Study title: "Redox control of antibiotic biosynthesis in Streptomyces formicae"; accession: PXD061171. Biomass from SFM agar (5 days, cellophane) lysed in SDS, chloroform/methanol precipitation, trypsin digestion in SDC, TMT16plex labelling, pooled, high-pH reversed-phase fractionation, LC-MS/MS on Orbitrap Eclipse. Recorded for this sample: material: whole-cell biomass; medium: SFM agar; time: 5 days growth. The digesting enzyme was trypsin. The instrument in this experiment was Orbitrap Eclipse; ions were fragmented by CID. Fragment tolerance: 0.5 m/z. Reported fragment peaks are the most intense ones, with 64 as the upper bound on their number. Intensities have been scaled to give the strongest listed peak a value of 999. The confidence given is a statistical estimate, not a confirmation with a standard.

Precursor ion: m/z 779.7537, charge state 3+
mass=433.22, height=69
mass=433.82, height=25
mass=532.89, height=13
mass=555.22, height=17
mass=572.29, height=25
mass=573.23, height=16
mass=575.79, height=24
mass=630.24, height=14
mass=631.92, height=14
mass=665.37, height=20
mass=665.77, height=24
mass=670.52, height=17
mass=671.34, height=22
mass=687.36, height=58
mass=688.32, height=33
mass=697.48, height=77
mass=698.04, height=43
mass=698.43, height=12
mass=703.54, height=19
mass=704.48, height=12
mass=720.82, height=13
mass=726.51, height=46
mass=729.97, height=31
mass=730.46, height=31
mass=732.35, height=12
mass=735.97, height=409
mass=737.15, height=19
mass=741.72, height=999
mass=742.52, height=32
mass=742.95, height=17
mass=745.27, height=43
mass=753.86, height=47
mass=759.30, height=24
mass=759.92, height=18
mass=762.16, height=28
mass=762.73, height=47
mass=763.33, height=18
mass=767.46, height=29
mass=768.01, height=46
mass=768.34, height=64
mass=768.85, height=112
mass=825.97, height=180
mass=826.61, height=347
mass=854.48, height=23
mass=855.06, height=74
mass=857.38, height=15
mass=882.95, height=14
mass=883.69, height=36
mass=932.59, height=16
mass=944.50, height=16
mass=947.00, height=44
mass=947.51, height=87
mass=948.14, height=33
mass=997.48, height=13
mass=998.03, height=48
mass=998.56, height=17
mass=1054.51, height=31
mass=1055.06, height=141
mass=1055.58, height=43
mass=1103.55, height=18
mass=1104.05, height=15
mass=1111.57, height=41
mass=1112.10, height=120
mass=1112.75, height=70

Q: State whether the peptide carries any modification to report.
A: Yes, it has a TMTpro tag on the N-terminus and a TMTpro tag on K3.

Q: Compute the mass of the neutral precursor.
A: That works out to 2336.239 Da: (m/z − 1.00728) × 3.

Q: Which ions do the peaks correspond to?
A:
687.36: y7
825.97: b11++
854.48: b12++ +G
947.51: b14++ +GQ
1055.06: b16++ +TN
1111.57: b17++ +N
768.34: y8-H2O
688.32: y7 iso1

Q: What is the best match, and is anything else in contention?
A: [TMTpro]-GAK[TMTpro]PTSGWSAVGGQTNNP (prob. 0.99)

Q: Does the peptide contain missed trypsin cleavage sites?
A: None were missed.

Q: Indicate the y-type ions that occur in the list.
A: y7.

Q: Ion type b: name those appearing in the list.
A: b11, b12, b14, b16 and b17.

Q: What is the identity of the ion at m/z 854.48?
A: m/z 854.48 is assigned as b12++, that is, the first 12 residues (GAKPTSGWSAVG), charge 2+.